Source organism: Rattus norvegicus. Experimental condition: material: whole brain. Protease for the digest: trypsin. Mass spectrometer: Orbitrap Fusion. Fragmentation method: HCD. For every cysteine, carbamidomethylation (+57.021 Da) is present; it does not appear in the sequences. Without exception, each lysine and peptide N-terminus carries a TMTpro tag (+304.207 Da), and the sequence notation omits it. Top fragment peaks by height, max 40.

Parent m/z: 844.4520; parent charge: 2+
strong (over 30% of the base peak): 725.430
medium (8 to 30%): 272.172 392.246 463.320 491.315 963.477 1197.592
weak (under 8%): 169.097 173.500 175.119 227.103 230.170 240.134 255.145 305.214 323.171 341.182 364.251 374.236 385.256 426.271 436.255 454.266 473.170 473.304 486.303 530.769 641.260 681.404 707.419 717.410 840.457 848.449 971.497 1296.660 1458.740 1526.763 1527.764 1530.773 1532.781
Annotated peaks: y1 (175.119), y2 (272.172), y3 (385.256), y4 (486.303), y7 (725.430), y8 (840.457), y9 (971.497), y11 (1197.592), y12 (1296.660), b1 (392.246), b2 (491.315), b4 (717.410), b5 (848.449), b6 (963.477), y2-NH3 (255.145), y7-H2O (707.419), b2-H2O (473.304), a1 (364.251), a2 (463.320), internal PA (169.097), internal PE (227.103), internal PAA (240.134), internal PAAT (341.182), internal PAATI (454.266), internal PEMD (473.170), internal PEMDPA (641.260), whole tag (305.214)
Suggested sequence: SVPEMDPAATIPR
How sure: 99%
Precursor mass error: -2.4 ppm
Measured neutral mass: 1686.889 Da
Order not shown by the fragments: P3-E4, P7-A9